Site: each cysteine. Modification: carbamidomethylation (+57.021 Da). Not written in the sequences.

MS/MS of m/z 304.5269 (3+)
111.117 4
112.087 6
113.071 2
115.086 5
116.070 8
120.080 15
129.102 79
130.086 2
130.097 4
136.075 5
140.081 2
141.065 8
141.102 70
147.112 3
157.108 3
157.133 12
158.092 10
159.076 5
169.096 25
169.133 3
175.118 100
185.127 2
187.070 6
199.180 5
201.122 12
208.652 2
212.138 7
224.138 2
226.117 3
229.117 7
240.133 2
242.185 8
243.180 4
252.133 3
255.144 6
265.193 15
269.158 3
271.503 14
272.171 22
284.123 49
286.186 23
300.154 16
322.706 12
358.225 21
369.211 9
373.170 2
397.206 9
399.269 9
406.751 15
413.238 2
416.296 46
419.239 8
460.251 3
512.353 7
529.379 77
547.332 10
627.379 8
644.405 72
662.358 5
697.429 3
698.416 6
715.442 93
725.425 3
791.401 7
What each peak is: {"y1": 175.118, "y3": 416.296, "y3++": 208.652, "y4": 529.379, "y4++": 265.193, "y5": 644.405, "y5++": 322.706, "y6": 715.442, "y6++": 358.225, "y7++": 406.751, "y7+++": 271.503, "y1-H2O": 157.108, "y1-NH3": 158.092, "y2-NH3": 286.186, "y3-NH3": 399.269, "y4-NH3": 512.353, "y5-NH3": 627.379, "y6-H2O": 697.429, "y6-NH3": 698.416, "a2": 169.133, "PA-CO internal": 141.102, "AD-CO internal": 159.076, "PA internal": 169.096, "AD internal": 187.070, "DL-CO internal": 201.122, "DL internal": 229.117, "LK internal": 242.185, "PAD internal": 284.123, "ADL internal": 300.154, "PADL internal": 397.206, "ADLL internal": 413.238, "immonium R-NH3": 112.087}
Assignment: VPADLLKR - secure, 99%
Monoisotopic mass: 910.5600 Da; Precursor error: -1.2 ppm; Explained intensity: 75%; Bonds covered: 6 of 7; Protein: DNA-dependent protein kinase catalytic subunit (PRKDC, P78527); Position in protein: 3878-3885; Species: Homo sapiens

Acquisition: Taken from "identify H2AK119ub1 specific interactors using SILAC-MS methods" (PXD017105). Sample origin: Homo sapiens. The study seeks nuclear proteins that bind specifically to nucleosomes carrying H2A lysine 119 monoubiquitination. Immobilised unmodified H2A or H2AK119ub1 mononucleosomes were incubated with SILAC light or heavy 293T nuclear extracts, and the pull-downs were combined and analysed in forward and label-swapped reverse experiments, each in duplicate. Conditions of this sample: strain: HEK293T; material: nuclear extract pull-down; extract: mononucleosome pull-down, in-gel digest; bait: H2AK119ub1 mononucleosome and unmodified H2A mononucleosome mixed. Proteolytic enzyme: trypsin. Mass spectrometer: Q Exactive. Fragmentation method: HCD.